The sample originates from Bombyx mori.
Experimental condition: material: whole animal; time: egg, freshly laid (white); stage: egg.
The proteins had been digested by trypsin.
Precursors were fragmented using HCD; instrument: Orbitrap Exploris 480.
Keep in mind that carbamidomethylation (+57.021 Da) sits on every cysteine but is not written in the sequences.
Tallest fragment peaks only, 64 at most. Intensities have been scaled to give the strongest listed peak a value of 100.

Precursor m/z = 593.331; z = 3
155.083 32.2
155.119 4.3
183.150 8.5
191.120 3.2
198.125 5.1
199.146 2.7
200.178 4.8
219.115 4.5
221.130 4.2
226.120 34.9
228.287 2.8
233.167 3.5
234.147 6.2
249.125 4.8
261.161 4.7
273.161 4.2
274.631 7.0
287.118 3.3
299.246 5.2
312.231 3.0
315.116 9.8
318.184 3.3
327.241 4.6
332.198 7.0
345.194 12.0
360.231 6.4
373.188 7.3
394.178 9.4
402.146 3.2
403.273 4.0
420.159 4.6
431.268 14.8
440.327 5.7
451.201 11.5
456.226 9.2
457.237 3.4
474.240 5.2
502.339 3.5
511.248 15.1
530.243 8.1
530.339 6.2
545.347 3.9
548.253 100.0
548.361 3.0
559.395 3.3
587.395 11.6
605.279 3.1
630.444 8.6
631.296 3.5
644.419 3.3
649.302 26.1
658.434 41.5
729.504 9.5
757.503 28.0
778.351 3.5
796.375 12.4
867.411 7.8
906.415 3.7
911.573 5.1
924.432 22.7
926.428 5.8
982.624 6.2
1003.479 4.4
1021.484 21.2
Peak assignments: 155.08 PG internal | 155.12 b3-H2O++ | 191.12 FA-CO internal | 199.15 VV internal | 200.18 a2 | 219.12 FA internal | 221.13 FT-CO internal | 226.12 PGA internal | 233.17 LF-CO internal | 234.15 y2 | 249.13 FT internal | 261.16 LF internal | 274.63 y5++ | 299.25 a3 | 312.23 VVL internal | 315.12 PGC internal | 318.18 FAV internal | 327.24 b3 | 332.20 LFA internal | 360.23 VLF internal | 373.19 PGAF internal | 394.18 y3 | 402.15 PGCS internal | 431.27 VLFA internal | 440.33 b4 | 451.20 y4 | 474.24 PGAFT internal | 511.25 y10++ | 530.24 y5-H2O | 548.25 y5 | 587.40 b5 | 631.30 y6-H2O | 649.30 y6 | 658.43 b6 | 729.50 a7 | 757.50 b7 | 796.38 y7 | 867.41 y8 | 906.42 y9-H2O | 911.57 b9 | 924.43 y9 | 982.62 b10 | 1003.48 y10-H2O | 1021.48 y10
Possible peptides:
1. KVVLFAVPGAFTPGCSK [0.99]
Elemental formula: C83H132N20O21S | Share of listed intensity explained: 84% | Cleavages seen: 13 of 16 | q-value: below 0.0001 | Species: Bombyx mori | Measured neutral mass: 1776.971 Da